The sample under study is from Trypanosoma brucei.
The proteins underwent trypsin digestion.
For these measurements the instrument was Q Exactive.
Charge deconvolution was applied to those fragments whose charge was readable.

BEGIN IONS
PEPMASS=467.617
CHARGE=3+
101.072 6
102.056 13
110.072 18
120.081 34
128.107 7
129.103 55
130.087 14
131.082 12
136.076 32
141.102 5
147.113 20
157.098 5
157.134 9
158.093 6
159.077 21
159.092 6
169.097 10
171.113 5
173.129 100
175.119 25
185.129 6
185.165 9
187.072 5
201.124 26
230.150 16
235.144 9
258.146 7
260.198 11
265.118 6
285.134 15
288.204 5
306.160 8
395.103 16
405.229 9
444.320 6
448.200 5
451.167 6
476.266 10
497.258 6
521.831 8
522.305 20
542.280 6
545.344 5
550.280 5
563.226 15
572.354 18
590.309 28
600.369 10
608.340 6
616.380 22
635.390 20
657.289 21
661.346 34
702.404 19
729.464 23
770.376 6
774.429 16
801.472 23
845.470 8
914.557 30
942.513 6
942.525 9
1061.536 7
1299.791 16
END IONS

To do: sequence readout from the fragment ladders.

The precursor sits at m/z 467.617 with charge 3+, so the neutral mass is 1399.829 Da.

For the y series, read from the C-terminus and start from water plus a proton (19.018):
y1 147.113: +128.095 = K
y2 260.198: +113.085 = L/I
y4 444.320: +184.122 = a gap that may be A + L/I (this step gives no order)
y6 702.404: +258.084 = perhaps E + E
y7 801.472: +99.068 = V
y8 914.557: +113.085 = L/I
y ion 1299.791: +385.234 = residues left unassigned
MH+ minus the last y ion: 101.05 = T

Reading the b ions from the N-terminus, with a proton (1.007) as the start:
b2 159.077: +158.070 = a gap that may be A + S, or G + T (this step gives no order)
b3 258.146: +99.069 = V
b ion 600.369: +342.223 = residues left unassigned

The complement of y 1299.791 lies 57.02 from b 159.077: G
The complement of y 914.557 lies 229.14 from b 258.146: a gap that may be K + T (this step gives no order)

Sequence with mass gaps: TGV[gap 229.14]LV[gap 258.084][gap 184.122]LK. L = Leu or Ile.

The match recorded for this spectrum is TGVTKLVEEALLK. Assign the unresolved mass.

229.14: TK, 229.143 by calculation
258.084: EE, 258.085 by calculation
184.122: AL, 184.121 by calculation
Peptide mass: 1399.829 Da (calculated).

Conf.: firm, 99%
Ion assignments: y1 = 147.113, y2 = 260.198, y4 = 444.320, y6 = 702.404, y7 = 801.472, y8 = 914.557, y9++ = 521.831, y10++ = 572.354, y12 = 1299.791, b2 = 159.077, b3 = 258.146, b6 = 600.369, y1-H2O = 129.103, y1-NH3 = 130.087, b5-H2O++ = 235.144, a2 = 131.082, a3 = 230.150, imm E = 102.056